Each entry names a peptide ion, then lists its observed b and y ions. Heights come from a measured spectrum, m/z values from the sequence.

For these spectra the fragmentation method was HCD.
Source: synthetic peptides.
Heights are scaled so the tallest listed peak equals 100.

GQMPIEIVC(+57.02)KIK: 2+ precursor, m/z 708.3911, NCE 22
147.113: 7.0 = y(1)
186.087: 59.0 = b(2)
260.197: 3.0 = y(2)
317.128: 20.0 = b(3)
414.181: 3.0 = b(4)
527.265: 2.0 = b(5)
548.323: 5.0 = y(4)
550.331: 100.0 = y(9)^2+
615.851: 56.0 = y(10)^2+
635.338: 2.0 = b(11)^2+
647.391: 8.0 = y(5)
656.307: 4.0 = b(6)
760.475: 7.0 = y(6)
769.391: 3.0 = b(7)
889.518: 10.0 = y(7)
1002.602: 4.0 = y(8)
1099.654: 81.0 = y(9)
1156.585: 2.0 = b(10)
1230.695: 14.0 = y(10)
1269.669: 7.0 = b(11)

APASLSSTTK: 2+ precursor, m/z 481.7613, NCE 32
147.113: 14.0 = y(1)
169.097: 53.0 = b(2)
240.134: 9.0 = b(3)
248.160: 11.0 = y(2)
327.166: 4.0 = b(4)
349.208: 9.0 = y(3)
436.240: 11.0 = y(4)
446.243: 85.0 = y(9)^2+
523.272: 30.0 = y(5)
636.356: 22.0 = y(6)
723.388: 79.0 = y(7)
794.425: 100.0 = y(8)
891.478: 12.0 = y(9)

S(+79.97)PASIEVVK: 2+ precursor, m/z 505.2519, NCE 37
147.113: 59.0 = y(1)
246.181: 44.0 = y(2)
265.058: 8.0 = b(2)
336.096: 6.0 = b(3)
345.250: 27.0 = y(3)
421.753: 23.0 = y(8)^2+
474.292: 27.0 = y(4)
587.376: 19.0 = y(5)
674.408: 100.0 = y(6)
745.445: 49.0 = y(7)
842.498: 7.0 = y(8)